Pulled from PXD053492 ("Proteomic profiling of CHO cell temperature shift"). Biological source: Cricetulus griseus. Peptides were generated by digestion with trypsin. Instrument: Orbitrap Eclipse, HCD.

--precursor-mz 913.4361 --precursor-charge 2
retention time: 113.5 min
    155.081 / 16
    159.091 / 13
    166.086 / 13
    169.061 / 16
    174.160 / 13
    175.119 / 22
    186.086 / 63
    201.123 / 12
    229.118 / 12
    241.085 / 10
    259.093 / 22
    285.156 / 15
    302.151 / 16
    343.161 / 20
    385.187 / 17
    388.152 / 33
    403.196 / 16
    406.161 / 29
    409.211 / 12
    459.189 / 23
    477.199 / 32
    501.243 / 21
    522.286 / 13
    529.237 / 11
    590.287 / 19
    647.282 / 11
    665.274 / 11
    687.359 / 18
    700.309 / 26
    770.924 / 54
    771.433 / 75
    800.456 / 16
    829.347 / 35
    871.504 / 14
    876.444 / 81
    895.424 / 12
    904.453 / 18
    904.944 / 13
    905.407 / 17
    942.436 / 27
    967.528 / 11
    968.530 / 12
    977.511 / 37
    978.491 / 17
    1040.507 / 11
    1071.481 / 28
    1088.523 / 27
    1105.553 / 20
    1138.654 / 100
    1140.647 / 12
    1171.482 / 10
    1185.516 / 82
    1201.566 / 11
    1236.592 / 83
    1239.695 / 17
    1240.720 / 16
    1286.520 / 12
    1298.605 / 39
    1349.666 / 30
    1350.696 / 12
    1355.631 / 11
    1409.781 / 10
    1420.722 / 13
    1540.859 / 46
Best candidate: EEFAIMQTPAGELFDK, 0.99
PTMs: none | Formula: C82H124N18O27S | Monoisotopic mass: 1824.8604 Da | Precursor mass error: -1.5 ppm | Bonds covered: 9 of 15 | Residues the ladder does not order: P9-E12, F14-K16
Interpreted peaks:
- 409.211: y3
- 522.286: y4
- 876.444: y8
- 977.511: y9
- 1105.553: y10
- 1236.592: y11
- 1349.666: y12
- 1420.722: y13
- 259.093: b2
- 406.161: b3
- 477.199: b4
- 590.287: b5
- 1088.523: y10-NH3
- 241.085: b2-H2O
- 388.152: b3-H2O
- 459.189: b4-H2O
Likely interfering peptide: LDNWLNELETYC(cam)TR (2+), giving y1 175.119, b2 229.118, b3 343.161, y5 700.309, y6 829.347, y7 942.436, y8 1071.481, y9 1185.516, y10 1298.605